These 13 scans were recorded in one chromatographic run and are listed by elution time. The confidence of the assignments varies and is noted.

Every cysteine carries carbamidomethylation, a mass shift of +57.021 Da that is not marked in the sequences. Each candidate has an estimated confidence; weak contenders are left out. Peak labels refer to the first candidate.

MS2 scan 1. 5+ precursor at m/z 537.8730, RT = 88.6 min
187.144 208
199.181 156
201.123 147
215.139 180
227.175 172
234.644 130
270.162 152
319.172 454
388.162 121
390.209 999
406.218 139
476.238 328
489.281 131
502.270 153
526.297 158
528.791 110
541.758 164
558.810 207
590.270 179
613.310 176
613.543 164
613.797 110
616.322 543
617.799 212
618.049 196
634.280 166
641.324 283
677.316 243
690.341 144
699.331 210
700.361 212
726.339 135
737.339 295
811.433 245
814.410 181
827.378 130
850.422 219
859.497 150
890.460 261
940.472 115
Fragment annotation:
| m/z | ion |
|---|---|
| 319.172 | y3 +GSR |
| 390.209 | y4 +A |
| 489.281 | y5 +V |
| 502.270 | y10 2+ |
| 558.810 | y11 2+ +I |
| 616.322 | y12 2+ +D |
| 388.162 | b3 +YSH |
| 814.410 | b7 |
| 476.238 | b8 2+ +H |
| 541.758 | b9 2+ +M |
| 677.316 | b12 2+ +VDG |
| 699.331 | b19 3+ |
Putative IDs:
  YSHVDLVHMVDGVDIDRGSVVAGSR selected as M+2, probability 99%
Formula: C114H183N35O38S

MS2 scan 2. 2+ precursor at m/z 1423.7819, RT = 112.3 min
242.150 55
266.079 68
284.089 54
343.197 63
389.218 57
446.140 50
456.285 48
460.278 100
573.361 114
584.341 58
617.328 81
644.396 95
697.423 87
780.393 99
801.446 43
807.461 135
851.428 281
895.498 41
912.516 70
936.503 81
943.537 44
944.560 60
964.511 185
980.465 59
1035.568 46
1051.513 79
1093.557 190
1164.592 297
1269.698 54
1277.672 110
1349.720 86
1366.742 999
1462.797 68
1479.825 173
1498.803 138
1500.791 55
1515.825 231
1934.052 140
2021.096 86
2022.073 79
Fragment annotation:
| m/z | ion |
|---|---|
| 944.560 | y9 |
| 1269.698 | y12 +PNN |
| 1934.052 | y19 |
| 2021.096 | y20 +S |
| 343.197 | b3 +TLQ |
| 456.285 | b4 +L |
| 584.341 | b5 +Q |
| 697.423 | b6 +L |
| 912.516 | b8 +QS |
| 1366.742 | b13 |
| 1479.825 | b14 +L |
| 895.498 | b8-NH3 |
| 1349.720 | b13-NH3 |
| 1462.797 | b14-NH3 |
| 242.150 | internal-LQ |
Putative IDs:
  TLQLQLQSPSGNVLPPNNGGTVTQLIR selected as M+1, probability 90%
Formula: C123H209N37O40

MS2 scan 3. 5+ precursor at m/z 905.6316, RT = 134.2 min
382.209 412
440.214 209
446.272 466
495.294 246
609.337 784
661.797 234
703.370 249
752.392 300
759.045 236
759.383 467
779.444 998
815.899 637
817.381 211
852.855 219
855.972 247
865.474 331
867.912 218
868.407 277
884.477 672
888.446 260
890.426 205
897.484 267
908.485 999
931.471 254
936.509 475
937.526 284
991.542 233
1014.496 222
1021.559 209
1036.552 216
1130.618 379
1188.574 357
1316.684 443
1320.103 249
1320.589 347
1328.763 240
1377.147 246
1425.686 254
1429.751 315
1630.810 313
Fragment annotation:
| m/z | ion |
|---|---|
| 446.272 | y4 |
| 609.337 | y5 +Y |
| 779.444 | y7 +GI |
| 908.485 | y8 +E |
| 1021.559 | y9 +I |
| 1425.686 | y13 |
| 1188.574 | b10 |
| 1014.496 | b18 2+ |
| 1320.589 | b23 2+ |
| 1377.147 | b24 2+ +L |
Putative IDs:
  WFTHASPTLFNAGTN[Deamidated]RPQMSSCFLLTMSDDSIEGIYGTLR selected as M+1, probability 35%
  WFTHASPTLFNAGTNRPQMSSCFLLTMSDDSIEGIYGTLR selected as M+2, probability 25%
  WFTHASPTLFN[Deamidated]AGTNRPQMSSCFLLTMSDDSIEGIYGTLR selected as M+1, probability 20%
  WFTHASPTLFNAGTNRPQ[Deamidated]MSSCFLLTMSDDSIEGIYGTLR selected as M+1, probability 10%
The extra dalton could be deamidation or an isotope peak.

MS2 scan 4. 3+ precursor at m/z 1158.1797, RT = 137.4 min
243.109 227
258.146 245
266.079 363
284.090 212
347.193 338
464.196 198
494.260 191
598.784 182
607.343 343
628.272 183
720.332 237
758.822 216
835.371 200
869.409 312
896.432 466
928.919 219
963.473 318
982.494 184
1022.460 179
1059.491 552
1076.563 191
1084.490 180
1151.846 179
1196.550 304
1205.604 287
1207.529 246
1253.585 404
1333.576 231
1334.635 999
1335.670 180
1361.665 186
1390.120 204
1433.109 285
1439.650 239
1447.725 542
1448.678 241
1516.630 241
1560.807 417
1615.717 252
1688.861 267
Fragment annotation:
| m/z | ion |
|---|---|
| 347.193 | y3 +AEK |
| 494.260 | y4 +F |
| 607.343 | y5 +L |
| 896.432 | y8 +SSD |
| 1059.491 | y9 +Y |
| 1196.550 | y10 +H |
| 598.784 | y10 2+ |
| 1253.585 | y11 +G |
| 1439.650 | y12 +W |
| 720.332 | y12 2+ |
| 835.371 | y14 2+ +TE |
| 1207.529 | y20 2+ |
| 1333.576 | y22 2+ +HD |
| 1390.120 | y23 2+ +L |
| 464.196 | b4 |
| 1516.630 | b13 |
| 758.822 | b13 2+ |
| 1615.717 | b14 +V |
| 258.146 | y2-H2O |
| 628.272 | b11-H2O 2+ |
| 1151.846 | parent-NH3 3+ |
Putative IDs:
  YGWGLDLHDSEQDVWTEWGHYSSDLFAEK selected as M+2, probability 99%
Formula: C159H212N38O51

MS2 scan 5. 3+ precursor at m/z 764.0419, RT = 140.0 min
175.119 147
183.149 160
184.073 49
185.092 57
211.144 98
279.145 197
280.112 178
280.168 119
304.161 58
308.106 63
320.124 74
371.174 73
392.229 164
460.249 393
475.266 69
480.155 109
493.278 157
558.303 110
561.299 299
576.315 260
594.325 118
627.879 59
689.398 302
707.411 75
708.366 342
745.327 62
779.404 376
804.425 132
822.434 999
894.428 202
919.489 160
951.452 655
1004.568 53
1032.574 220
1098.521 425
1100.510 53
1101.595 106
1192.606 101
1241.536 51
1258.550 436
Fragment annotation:
| m/z | ion |
|---|---|
| 175.119 | y1 +R |
| 304.161 | y2 +E |
| 460.249 | y4 +GV |
| 561.299 | y5 +T |
| 708.366 | y6 +F |
| 779.404 | y7 +A |
| 894.428 | y8 +D |
| 951.452 | y9 +G |
| 1098.521 | y10 +F |
| 1258.550 | y11 +C |
| 279.145 | b2 +[Formyl]-LH |
| 392.229 | b3 +L |
| 493.278 | b4 +T |
| 594.325 | b5 +T |
| 707.411 | b6 +I |
| 822.434 | b7 +D |
| 919.489 | b8 +P |
| 1032.574 | b9 +I |
| 1192.606 | b10 +C |
| 1241.536 | y11-NH3 |
| 475.266 | b4-H2O |
| 576.315 | b5-H2O |
| 689.398 | b6-H2O |
| 804.425 | b7-H2O |
| 183.149 | internal-PI-CO |
| 211.144 | internal-PI |
| 280.112 | internal-CF-CO |
| 308.106 | internal-CF |
| 320.124 | internal-FGD |
| 371.174 | internal-PIC |
| 480.155 | internal-CFGD |
Putative IDs:
  [Formyl]-LHLTTIDPICFGDAFTGVER, probability 85%
Formula: C102H156N26O32S

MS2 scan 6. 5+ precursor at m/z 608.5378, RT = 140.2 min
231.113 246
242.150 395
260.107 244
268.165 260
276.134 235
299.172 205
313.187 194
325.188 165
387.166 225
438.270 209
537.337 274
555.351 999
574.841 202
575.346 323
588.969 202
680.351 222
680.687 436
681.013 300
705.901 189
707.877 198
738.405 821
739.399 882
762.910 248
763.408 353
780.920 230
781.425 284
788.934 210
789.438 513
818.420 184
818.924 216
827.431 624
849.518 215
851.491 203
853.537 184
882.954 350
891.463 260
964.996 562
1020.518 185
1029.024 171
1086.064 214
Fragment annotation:
| m/z | ion |
|---|---|
| 574.841 | y11 2+ |
| 762.910 | y14 2+ +DNF |
| 827.431 | y15 2+ +E |
| 891.463 | y16 2+ +Q |
| 964.996 | y17 2+ +F |
| 1029.024 | y18 2+ +Q |
| 242.150 | b3 +GLA |
| 555.351 | b6 +TLV |
| 818.420 | y15-H2O 2+ |
| 818.924 | y15-NH3 2+ |
| 882.954 | y16-NH3 2+ |
| 1020.518 | y18-NH3 2+ |
| 325.188 | b4-H2O |
| 438.270 | b5-H2O |
| 537.337 | b6-H2O |
| 849.518 | b9-H2O |
| 276.134 | internal-QF |
| 299.172 | internal-VAQ |
| 313.187 | internal-AQL |
| 575.346 | y11 2+ 13C |
| 763.408 | y14 2+ 13C |
Putative IDs:
  GLATLVAQLLQFQEDNFGHTVAKPPLTK selected as M+2, probability 90%
Formula: C139H222N36O40

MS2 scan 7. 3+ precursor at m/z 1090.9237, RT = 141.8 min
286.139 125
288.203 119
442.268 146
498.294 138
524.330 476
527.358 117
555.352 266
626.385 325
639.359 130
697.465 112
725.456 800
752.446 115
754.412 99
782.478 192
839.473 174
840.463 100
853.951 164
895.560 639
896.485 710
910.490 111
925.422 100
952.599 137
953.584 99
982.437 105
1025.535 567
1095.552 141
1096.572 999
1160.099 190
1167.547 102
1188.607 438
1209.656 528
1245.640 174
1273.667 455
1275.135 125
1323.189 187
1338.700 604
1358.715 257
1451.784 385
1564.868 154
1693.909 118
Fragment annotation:
| m/z | ion |
|---|---|
| 288.203 | y2 +IR |
| 524.330 | y4 +HV |
| 639.359 | y5 +D |
| 752.446 | y6 +L |
| 839.473 | y7 +S |
| 896.485 | y8 +G |
| 1025.535 | y9 +E |
| 1096.572 | y10 +A |
| 1209.656 | y11 +I |
| 1338.700 | y12 +E |
| 1451.784 | y13 +L |
| 1564.868 | y14 +L |
| 1693.909 | y15 +E |
| 1160.099 | y21 2+ |
| 1188.607 | y22 2+ +G |
| 1273.667 | y24 2+ +GI |
| 1323.189 | y25 2+ +V |
| 1358.715 | y26 2+ +A |
| 442.268 | b4 |
| 555.352 | b5 +I |
| 626.385 | b6 +A |
| 725.456 | b7 +V |
| 782.478 | b8 +G |
| 895.560 | b9 +I |
| 853.951 | b17 2+ |
| 910.490 | b18 2+ +L |
| 527.358 | a5 |
| 697.465 | a7 |
Putative IDs:
  KVDVIAVGIGPDVNEAELLEIAEGSLDHVIR, probability 75%

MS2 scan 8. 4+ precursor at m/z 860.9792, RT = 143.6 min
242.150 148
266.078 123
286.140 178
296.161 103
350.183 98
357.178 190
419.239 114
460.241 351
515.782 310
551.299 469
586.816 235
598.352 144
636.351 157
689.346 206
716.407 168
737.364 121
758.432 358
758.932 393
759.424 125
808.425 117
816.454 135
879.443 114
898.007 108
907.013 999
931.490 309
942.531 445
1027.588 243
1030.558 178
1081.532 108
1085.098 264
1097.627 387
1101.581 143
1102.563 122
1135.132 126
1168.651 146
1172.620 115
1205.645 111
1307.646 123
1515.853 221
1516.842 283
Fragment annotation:
| m/z | ion |
|---|---|
| 460.241 | y4 |
| 689.346 | y7 +GTA |
| 1097.627 | y11 |
| 1168.651 | y12 +A |
| 1515.853 | y15 +PLH |
| 758.432 | y15 2+ |
| 907.013 | y18 2+ +PTV |
| 942.531 | y19 2+ +A |
| 1027.588 | y21 2+ +GL |
| 1085.098 | y22 2+ +D |
| 598.352 | b6 |
| 816.454 | b8 +FA |
| 931.490 | b9 +D |
| 1030.558 | b10 +V |
| 1101.581 | b11 +A |
| 1172.620 | b12 +A |
| 898.007 | y18-H2O 2+ |
| 242.150 | internal-IQ |
| 286.140 | internal-ADV |
| 357.178 | internal-ADVA |
| 419.239 | internal-PLHA |
| 758.932 | y15 2+ 13C |
Putative IDs:
  TLIQAAFADVAAVDGLAPTVPLHAPVVIGTAPSEK selected as M+1, probability 90%
Formula: C157H255N39O47

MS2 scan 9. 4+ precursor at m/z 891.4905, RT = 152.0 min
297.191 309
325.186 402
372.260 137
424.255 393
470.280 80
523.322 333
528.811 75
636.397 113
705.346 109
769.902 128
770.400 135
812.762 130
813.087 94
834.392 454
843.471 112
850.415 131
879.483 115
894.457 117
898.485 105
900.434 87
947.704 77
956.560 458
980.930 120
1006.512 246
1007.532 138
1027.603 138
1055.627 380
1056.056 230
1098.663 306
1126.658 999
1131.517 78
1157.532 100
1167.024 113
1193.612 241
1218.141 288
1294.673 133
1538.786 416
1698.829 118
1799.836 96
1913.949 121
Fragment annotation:
| m/z | ion |
|---|---|
| 372.260 | y3 +PKK |
| 894.457 | y7 |
| 1007.532 | y8 +L |
| 1193.612 | y9 +W |
| 1294.673 | y10 +T |
| 1538.786 | y12 +PF |
| 769.902 | y12 2+ |
| 1698.829 | y13 +C |
| 1799.836 | y14 +T |
| 900.434 | y14 2+ |
| 1006.512 | y16 2+ +VL |
| 1056.056 | y17 2+ +V |
| 1218.141 | y21 2+ |
| 843.471 | b7 |
| 956.560 | b8 +L |
| 1055.627 | b9 +V |
| 1126.658 | b10 +A |
| 1098.663 | a10 |
| 325.186 | internal-VAPG |
| 424.255 | internal-PGGIV |
| 523.322 | internal-PGGIVV |
| 770.400 | y12 2+ 13C |
Putative IDs:
  FLDRLPTLVAPGGIVVLTCPFTWLEEYTPKK selected as M+2, probability 90%
Formula: C169H262N38O44S

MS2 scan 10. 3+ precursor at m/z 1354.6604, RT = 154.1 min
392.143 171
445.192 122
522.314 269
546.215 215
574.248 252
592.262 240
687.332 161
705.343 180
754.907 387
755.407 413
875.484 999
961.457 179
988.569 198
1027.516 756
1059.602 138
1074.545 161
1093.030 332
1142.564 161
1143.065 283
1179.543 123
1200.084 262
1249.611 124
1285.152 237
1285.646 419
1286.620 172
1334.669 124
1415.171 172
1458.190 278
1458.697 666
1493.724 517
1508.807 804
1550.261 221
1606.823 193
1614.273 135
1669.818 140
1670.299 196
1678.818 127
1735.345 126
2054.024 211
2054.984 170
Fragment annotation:
| m/z | ion |
|---|---|
| 522.314 | y4 |
| 875.484 | y7 +PQQ |
| 988.569 | y8 +L |
| 1059.602 | y9 +A |
| 1508.807 | y13 |
| 754.907 | y13 2+ |
| 2054.024 | y18 |
| 1027.516 | y18 2+ |
| 1093.030 | y19 2+ +M |
| 1142.564 | y20 2+ +V |
| 1200.084 | y21 2+ +D |
| 1249.611 | y22 2+ +V |
| 1285.152 | y23 2+ +A |
| 1334.669 | y24 2+ +V |
| 1458.190 | y26 2+ +SC |
| 1493.724 | y27 2+ +A |
| 1550.261 | y28 2+ +L |
| 1614.273 | y29 2+ +Q |
| 445.192 | b4 |
| 592.262 | b5 +F |
| 705.343 | b6 +L |
| 961.457 | b8 +QQ |
| 1074.545 | b9 +L |
| 1606.823 | y14-NH3 |
| 1669.818 | y30-NH3 2+ |
| 574.248 | b5-H2O |
| 687.332 | b6-H2O |
| 392.143 | internal-DEF |
| 546.215 | internal-PGEFD |
| 755.407 | y13 2+ 13C |
| 1143.065 | y20 2+ 13C |
| 1285.646 | y23 2+ 13C |
| 1458.697 | y26 2+ 13C |
Putative IDs:
  SLDEFLQQLASCVAVDVMPGEFDPTNHALPQQPLHR selected as M+2, probability 98%
Formula: C178H275N49O56S2

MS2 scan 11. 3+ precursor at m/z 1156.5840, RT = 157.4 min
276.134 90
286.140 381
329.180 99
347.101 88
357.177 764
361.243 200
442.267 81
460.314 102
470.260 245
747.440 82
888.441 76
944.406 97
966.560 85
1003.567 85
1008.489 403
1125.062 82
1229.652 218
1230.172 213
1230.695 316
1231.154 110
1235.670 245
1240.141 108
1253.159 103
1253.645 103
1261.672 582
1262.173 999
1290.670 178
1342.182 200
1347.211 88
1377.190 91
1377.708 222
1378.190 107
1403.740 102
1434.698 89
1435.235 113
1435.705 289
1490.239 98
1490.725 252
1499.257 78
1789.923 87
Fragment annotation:
| m/z | ion |
|---|---|
| 361.243 | y3 +LTK |
| 460.314 | y4 +V |
| 747.440 | y6 +TW |
| 1230.695 | y11 |
| 1261.672 | y23 2+ |
| 1377.190 | y25 2+ +AC |
| 1434.698 | y26 2+ +D |
| 286.140 | b3 +GLD |
| 357.177 | b4 +A |
| 470.260 | b5 +I |
| 944.406 | b9 |
| 1253.159 | y23-NH3 2+ |
| 1490.239 | y27-NH3 2+ |
| 329.180 | a4 |
| 442.267 | a5 |
| 347.101 | internal-DAC |
| 1262.173 | y23 2+ 13C |
Putative IDs:
  GLDAIQDACPSLM[Oxidation]GSPEQVIHGIAEITWVLTK selected as M+2, probability 75%
  GLDAIQDACPSLM[Oxidation]GSPEQ[Deamidated]VIHGIAEITWVLTK selected as M+1, probability 10%
The extra dalton could be deamidation or an isotope peak.

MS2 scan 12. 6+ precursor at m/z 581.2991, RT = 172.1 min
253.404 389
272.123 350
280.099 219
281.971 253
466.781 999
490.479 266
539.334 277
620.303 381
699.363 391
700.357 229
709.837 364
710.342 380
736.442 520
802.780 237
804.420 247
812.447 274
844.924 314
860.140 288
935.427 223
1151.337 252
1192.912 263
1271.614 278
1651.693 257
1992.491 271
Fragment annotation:
| m/z | ion |
|---|---|
| 539.334 | y5 |
| 699.363 | y6 +C |
| 812.447 | y7 +L |
| 1271.614 | y11 |
| 709.837 | y12 2+ +F |
| 620.303 | b6 |
| 804.420 | b8 +LA |
| 272.123 | internal-EAA |
| 710.342 | y12 2+ 13C |
Putative IDs:
  FQSSAVLALQEAAEAYLVGLFEDTNLCAIHAK selected as M+3, probability 55%

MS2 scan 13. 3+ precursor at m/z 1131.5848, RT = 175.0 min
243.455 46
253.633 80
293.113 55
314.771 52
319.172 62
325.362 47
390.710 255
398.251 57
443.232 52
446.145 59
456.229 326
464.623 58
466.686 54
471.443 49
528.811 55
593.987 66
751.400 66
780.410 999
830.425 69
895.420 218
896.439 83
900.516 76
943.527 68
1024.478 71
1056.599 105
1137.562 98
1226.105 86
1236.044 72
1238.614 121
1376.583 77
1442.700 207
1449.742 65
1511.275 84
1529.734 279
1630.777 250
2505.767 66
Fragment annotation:
| m/z | ion |
|---|---|
| 319.172 | y3 +SGR |
| 456.229 | y4 +H |
| 780.410 | y7 +PQV |
| 390.710 | y7 2+ |
| 1024.478 | y9 +ED |
| 1137.562 | y10 +L |
| 1238.614 | y11 +T |
| 1442.700 | y13 +GF |
| 1529.734 | y14 +S |
| 1630.777 | y15 +T |
| 1511.275 | y27 2+ |
| 943.527 | b8 |
| 1056.599 | b9 +L |
| 528.811 | b9 2+ |
| 293.113 | internal-YE |
Putative IDs:
  [Carbamyl]-SLKDLVMLLYETSLLTSGFTLEDPQVHSGR, probability 30%

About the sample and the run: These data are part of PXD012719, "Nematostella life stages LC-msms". This sample is of Nematostella vectensis origin. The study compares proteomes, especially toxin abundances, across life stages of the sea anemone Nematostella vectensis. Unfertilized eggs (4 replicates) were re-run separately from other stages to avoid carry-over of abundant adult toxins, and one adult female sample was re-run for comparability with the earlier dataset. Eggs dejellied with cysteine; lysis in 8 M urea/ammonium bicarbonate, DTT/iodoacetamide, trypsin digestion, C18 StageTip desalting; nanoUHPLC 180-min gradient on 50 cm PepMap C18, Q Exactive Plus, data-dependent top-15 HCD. Digestion enzyme: trypsin. Peptide fragmentation: HCD.